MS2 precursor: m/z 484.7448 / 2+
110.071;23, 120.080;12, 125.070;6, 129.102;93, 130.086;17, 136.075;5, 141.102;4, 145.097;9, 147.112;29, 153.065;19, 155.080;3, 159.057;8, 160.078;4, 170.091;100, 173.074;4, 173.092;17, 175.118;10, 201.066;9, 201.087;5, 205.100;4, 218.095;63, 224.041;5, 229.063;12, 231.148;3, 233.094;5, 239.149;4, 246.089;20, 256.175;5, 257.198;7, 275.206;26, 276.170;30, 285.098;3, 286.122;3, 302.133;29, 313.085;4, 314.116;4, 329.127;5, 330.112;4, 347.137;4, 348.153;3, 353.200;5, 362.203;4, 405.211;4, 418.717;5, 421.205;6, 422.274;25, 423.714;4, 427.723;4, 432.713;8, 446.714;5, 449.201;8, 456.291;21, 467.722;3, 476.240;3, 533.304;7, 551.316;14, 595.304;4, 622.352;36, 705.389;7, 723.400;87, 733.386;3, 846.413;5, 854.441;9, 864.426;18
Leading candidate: NMTAEFKK, almost certain
Backbone bonds with an ion: 7 of 7; Organism: Homo sapiens; Observed mass: 967.475 Da
Identified fragments: y1-18 (129.10), y6 (723.40), a2 (218.10), y5 (622.35), int. FK (276.17), int. TAE (302.13), y1 (147.11), y2 (275.21), y3 (422.27), b2 (246.09), y1-17 (130.09), int. TA (173.09), y4 (551.32), b2-17 (229.06), immonium F (120.08), int. TA-28 (145.10), y7 (854.44), int. TAEF (449.20), y2-18 (257.20), y4-18 (533.30), y6-18 (705.39), int. AE (201.09), y6-18^2 (353.20), b3-18 (329.13), int. MT (233.09), y7-18^2 (418.72), b3 (347.14), int. MT-28 (205.10), y6^2 (362.20), y7^2 (427.72), int. EFK (405.21), b3-17 (330.11), int. AEF (348.15), int. TA-18 (155.08)

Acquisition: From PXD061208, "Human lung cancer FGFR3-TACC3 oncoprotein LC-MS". Sample: Homo sapiens. The digesting enzyme was trypsin. The mass spectrometer used was Orbitrap Exploris 480, with HCD as the fragmentation method.